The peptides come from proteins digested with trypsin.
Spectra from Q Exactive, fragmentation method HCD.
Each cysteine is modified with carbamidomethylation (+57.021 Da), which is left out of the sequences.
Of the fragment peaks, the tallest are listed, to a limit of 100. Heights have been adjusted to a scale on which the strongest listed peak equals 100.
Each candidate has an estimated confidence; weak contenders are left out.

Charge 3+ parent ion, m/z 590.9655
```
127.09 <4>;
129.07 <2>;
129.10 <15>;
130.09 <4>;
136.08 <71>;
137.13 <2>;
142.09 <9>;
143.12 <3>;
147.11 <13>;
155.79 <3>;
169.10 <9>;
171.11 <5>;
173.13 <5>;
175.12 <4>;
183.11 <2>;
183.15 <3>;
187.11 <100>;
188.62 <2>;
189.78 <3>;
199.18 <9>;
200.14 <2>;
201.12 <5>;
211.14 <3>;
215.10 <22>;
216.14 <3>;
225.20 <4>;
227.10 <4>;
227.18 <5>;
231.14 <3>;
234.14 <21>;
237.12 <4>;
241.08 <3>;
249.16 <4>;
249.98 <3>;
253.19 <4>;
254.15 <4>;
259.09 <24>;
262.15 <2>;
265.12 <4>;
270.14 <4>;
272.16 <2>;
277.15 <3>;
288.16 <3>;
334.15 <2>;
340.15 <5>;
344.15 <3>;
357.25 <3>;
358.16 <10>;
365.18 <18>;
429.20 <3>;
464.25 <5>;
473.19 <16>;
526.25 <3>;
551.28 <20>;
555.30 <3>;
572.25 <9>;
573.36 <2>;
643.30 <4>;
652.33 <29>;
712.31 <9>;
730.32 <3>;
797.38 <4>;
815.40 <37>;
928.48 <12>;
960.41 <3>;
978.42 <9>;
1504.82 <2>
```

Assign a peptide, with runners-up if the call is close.
DVEEVASLLYTSVMSK, high

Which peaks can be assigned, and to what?
129.10 y1-H2O, 130.09 y1-NH3, 136.08 imm(Y), 143.12 internal-VA-CO, 147.11 y1, 171.11 internal-VA, 173.13 internal-SL-CO, 183.11 internal-SL-H2O, 187.11 a2, 199.18 internal-LL-CO, 201.12 internal-SL, 215.10 b2, 216.14 y2-H2O, 227.18 internal-LL, 234.14 y2, 237.12 internal-YT-CO, 241.08 internal-EE-H2O, 249.16 internal-LY-CO, 254.15 internal-ASL-H2O, 259.09 internal-EE, 265.12 internal-YT, 270.14 internal-TSV-H2O, 272.16 internal-ASL, 277.15 internal-LY, 288.16 internal-TSV, 340.15 internal-VEE-H2O, 344.15 b3, 358.16 internal-VEE, 365.18 y3, 429.20 internal-EEVA, 464.25 y4, 473.19 b4, 551.28 y5, 572.25 b5, 643.30 b6, 652.33 y6, 712.31 b7-H2O, 730.32 b7, 797.38 y7-H2O, 815.40 y7, 928.48 y8

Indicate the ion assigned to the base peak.
m/z 187.11, ion a2, the first 2 residues (DV), charge 1+, minus CO.

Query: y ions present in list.
y1, y2, y3, y4, y5, y6, y7 and y8.